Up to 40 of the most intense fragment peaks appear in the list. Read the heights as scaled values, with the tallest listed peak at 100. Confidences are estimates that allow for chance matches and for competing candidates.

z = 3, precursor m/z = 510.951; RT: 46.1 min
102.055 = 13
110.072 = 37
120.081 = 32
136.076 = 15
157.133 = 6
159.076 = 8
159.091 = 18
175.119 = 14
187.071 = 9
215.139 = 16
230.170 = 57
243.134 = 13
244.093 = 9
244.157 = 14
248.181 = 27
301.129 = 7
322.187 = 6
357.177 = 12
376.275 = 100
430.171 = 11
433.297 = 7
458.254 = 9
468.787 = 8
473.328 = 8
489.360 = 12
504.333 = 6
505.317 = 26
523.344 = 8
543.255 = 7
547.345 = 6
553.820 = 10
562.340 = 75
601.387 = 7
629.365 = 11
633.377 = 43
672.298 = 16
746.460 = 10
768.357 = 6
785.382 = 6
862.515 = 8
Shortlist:
1) LEWNELLAGEK[TMT6plex] 99%
Molecular formula: C67[13C]4H112N15[15N]O21
Bond coverage: 8 of 10
Measured neutral mass: 1529.831 Da
Marked peaks:
- 102.055: immonium E
- 159.076: internal-GE-CO
- 159.091: immonium W
- 187.071: internal-GE
- 215.139: a_2
- 230.170: intact tag
- 243.134: b_2
- 244.093: internal-NE
- 244.157: y_2-H2O^2
- 301.129: internal-WN
- 357.177: internal-NEL
- 376.275: y_1
- 430.171: internal-EWN
- 505.317: y_2
- 543.255: b_4
- 562.340: y_3
- 633.377: y_4
- 672.298: b_5
- 746.460: y_5
- 768.357: b_6-NH3
- 785.382: b_6

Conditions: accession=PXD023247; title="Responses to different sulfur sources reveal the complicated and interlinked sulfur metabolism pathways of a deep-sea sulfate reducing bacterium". Sample species: Oceanidesulfovibrio marinus. Recorded for this sample: run type: fraction series; strain: CS1; material: cells. The digest was prepared with trypsin. The instrument in this experiment was Q Exactive Plus; ions were fragmented by HCD.